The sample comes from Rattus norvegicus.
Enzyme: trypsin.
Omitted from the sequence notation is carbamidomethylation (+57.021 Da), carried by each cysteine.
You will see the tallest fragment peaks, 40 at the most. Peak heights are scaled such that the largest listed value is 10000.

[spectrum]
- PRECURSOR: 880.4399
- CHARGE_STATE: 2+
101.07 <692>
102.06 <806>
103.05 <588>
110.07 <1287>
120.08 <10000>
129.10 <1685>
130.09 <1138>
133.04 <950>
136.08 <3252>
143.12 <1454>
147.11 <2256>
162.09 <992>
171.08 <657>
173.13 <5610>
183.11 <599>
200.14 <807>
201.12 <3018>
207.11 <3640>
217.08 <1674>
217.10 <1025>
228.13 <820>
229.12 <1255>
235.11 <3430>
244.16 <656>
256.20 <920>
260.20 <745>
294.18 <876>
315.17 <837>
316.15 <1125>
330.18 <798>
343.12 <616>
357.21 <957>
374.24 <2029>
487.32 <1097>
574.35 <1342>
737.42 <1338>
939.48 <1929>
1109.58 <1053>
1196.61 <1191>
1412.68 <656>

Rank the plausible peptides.
FSIDTSGISDYSLNIK (0.99)

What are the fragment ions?
147.11: y1 | 260.20: y2 | 374.24: y3 | 487.32: y4 | 574.35: y5 | 737.42: y6 | 939.48: y8 | 1109.58: y10 | 1196.61: y11 | 1412.68: y13 | 235.11: b2 | 129.10: y1-H2O | 130.09: y1-NH3 | 357.21: y3-NH3 | 217.10: b2-H2O | 330.18: b3-H2O | 207.11: a2 | 173.13: int SI-CO | 183.11: int SI-H2O | 200.14: int LN-CO | 201.12: int SI | 217.08: int DT | 228.13: int LN | 229.12: int ID | 315.17: int SLN | 316.15: int SID | 120.08: F immonium | 136.08: Y immonium